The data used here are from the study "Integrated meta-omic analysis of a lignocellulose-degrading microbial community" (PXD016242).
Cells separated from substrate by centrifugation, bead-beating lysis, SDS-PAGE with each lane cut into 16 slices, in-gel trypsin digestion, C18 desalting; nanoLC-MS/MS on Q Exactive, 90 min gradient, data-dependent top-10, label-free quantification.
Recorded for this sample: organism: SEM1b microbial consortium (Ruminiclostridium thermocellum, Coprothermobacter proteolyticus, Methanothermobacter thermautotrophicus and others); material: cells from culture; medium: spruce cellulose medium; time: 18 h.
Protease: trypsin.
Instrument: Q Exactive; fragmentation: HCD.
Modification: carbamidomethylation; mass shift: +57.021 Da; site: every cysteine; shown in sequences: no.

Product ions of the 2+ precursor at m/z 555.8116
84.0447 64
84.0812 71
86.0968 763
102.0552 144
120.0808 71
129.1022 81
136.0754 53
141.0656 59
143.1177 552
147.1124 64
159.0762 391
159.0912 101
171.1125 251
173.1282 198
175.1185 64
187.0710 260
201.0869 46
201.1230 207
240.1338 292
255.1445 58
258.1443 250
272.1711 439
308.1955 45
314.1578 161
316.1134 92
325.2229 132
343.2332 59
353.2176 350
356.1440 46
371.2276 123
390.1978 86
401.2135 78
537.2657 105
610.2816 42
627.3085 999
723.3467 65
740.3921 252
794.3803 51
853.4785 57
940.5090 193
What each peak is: 175.1185 = y(1) | 272.1711 = y(2) | 401.2135 = y(3) | 627.3085 = y(5) | 314.1578 = y(5)++ | 740.3921 = y(6) | 853.4785 = y(7) | 940.5090 = y(8) | 171.1125 = b(2) | 258.1443 = b(3) | 371.2276 = b(4) | 255.1445 = y(2)-NH3 | 610.2816 = y(5)-NH3 | 240.1338 = b(3)-H2O | 353.2176 = b(4)-H2O | 143.1177 = a(2) | 343.2332 = a(4) | 173.1282 = internal IS-CO | 201.1230 = internal IS | 356.1440 = internal PEE | 84.0447 = immonium E-H2O | 86.0968 = immonium L/I | 102.0552 = immonium E
Proposed sequence: GISIIPEEPR - 99%
Calculated mass: 1109.6081 Da; Mass error: +0.5 ppm; Matched intensity: 76%; Bonds covered: 7 of 9; Protein: RNA polymerase sigma factor (COPRO5265_0694, B5Y8E5); Order not shown by the fragments: G1-I2, P6-E7